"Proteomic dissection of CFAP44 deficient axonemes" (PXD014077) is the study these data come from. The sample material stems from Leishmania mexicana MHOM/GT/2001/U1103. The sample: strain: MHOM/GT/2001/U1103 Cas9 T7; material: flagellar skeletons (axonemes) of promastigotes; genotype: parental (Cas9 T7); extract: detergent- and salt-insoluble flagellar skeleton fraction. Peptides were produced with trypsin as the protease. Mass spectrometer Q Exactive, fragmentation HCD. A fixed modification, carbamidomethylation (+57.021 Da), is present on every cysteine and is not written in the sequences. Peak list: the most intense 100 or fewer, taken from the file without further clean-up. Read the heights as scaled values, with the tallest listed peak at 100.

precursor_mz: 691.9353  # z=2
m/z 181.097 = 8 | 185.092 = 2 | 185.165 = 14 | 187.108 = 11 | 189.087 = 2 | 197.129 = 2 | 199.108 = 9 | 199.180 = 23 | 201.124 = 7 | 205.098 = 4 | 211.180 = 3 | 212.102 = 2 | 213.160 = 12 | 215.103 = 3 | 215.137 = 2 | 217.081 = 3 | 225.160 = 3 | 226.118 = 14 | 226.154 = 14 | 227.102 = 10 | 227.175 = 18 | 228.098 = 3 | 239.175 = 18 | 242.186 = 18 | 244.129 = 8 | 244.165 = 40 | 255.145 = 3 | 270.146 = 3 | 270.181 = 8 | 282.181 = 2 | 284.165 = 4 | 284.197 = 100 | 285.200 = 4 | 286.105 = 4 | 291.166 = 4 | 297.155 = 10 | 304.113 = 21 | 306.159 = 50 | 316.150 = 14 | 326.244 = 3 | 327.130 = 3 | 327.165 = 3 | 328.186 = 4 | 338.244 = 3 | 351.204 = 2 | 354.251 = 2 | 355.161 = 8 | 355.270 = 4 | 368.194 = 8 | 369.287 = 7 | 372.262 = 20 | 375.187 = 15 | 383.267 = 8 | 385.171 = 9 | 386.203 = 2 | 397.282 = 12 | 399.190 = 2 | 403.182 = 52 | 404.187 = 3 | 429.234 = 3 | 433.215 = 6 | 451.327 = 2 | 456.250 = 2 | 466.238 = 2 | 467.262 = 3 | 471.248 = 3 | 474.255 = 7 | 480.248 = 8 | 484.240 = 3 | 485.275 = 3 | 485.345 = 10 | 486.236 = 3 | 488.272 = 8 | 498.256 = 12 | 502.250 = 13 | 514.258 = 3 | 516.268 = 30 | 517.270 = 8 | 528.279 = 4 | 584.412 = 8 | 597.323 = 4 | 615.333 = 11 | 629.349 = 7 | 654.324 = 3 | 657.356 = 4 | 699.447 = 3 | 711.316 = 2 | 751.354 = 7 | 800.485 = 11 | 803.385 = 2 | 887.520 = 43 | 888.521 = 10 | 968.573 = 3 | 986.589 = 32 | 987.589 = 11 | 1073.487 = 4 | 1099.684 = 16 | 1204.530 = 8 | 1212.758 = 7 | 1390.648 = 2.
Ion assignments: {"244.165": "y2 +PK", "372.262": "y3 +K", "485.345": "y4 +L", "584.412": "y5 +V", "699.447": "y6 +D", "800.485": "y7 +T", "887.520": "y8 +S", "986.589": "y9 +V", "1099.684": "y10 +L", "1212.758": "y11 +L", "284.197": "b3 +GIL", "397.282": "b4 +L", "226.154": "y2-H2O", "354.251": "y3-H2O", "968.573": "y9-H2O", "369.287": "a4", "286.105": "int STD-H2O", "304.113": "int STD", "316.150": "int TDV", "326.244": "int LLV", "328.186": "int DVL", "403.182": "int VSTD", "429.234": "int TDVL", "285.200": "b3 M+1", "404.187": "int VSTD M+1", "888.521": "y8 M+1", "987.589": "y9 M+1"}
Candidate peptides: {"GILLVSTDVLKPK": "near certain"}
Modifications: none
Calculated mass: 1381.8545 Da
Bonds covered: 10 of 12
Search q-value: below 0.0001
Source protein: Uncharacterized protein (LMXM_25_1680, E9AXP9)
Residues: 1738-1750
Order not fixed by the main ion series: G1-I2, P12-K13